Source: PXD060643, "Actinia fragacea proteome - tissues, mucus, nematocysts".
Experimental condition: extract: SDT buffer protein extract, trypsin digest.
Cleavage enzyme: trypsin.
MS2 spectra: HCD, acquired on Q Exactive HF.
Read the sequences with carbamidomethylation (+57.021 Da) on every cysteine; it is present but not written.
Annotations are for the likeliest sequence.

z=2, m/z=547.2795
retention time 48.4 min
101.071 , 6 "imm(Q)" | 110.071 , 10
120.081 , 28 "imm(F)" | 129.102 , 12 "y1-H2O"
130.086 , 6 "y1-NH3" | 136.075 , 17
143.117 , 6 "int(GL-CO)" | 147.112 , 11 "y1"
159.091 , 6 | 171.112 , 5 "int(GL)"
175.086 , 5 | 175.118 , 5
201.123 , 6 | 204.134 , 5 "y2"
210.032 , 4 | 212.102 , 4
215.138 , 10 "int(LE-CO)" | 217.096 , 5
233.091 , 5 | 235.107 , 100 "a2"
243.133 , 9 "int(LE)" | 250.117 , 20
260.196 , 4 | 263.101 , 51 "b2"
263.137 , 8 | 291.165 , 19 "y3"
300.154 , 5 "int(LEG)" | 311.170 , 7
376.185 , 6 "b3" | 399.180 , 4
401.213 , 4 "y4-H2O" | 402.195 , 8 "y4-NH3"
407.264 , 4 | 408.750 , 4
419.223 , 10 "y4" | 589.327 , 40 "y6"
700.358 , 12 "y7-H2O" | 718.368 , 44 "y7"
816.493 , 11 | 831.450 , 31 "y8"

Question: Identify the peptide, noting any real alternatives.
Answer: DFLEGLQSGK
Confidence: 0.99

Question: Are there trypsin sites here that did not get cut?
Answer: There are none.

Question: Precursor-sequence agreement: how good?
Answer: Referenced to the computed m/z of 547.2798, the error is -0.6 ppm.

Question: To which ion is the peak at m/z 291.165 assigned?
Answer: Identity of m/z 291.165: y3 - the last 3 residues (SGK), charge 1+.